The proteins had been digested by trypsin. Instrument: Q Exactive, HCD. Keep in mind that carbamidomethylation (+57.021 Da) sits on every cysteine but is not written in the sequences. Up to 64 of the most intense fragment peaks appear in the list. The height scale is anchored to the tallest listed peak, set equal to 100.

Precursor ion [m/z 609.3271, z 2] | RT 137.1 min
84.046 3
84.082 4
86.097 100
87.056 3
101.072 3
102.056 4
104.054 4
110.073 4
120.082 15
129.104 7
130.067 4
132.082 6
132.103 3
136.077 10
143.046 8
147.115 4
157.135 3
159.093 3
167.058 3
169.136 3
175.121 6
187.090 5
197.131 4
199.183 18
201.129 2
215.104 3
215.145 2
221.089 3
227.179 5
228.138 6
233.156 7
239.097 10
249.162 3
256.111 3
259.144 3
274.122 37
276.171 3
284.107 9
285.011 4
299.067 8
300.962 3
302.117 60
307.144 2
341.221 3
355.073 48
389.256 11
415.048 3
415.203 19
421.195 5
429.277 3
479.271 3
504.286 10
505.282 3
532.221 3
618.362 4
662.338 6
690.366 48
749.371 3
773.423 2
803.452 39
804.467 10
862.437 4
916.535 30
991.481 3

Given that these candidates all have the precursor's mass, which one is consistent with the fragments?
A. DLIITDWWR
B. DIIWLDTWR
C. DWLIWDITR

DWLIWDITR (C). b and y ions matched: 1 for A, 2 for B and 9 for C.

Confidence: near certain
Fragment matches: imm. L/I = 86.097; imm. W = 159.093; y_1 = 175.121; int. LI-CO = 199.183; int. LI = 227.179; y_2-NH3 = 259.144; a_2 = 274.122; y_2 = 276.171; b_2-H2O = 284.107; b_2 = 302.117; y_3 = 389.256; b_3 = 415.203; y_4 = 504.286; y_5 = 690.366; y_6 = 803.452; y_7 = 916.535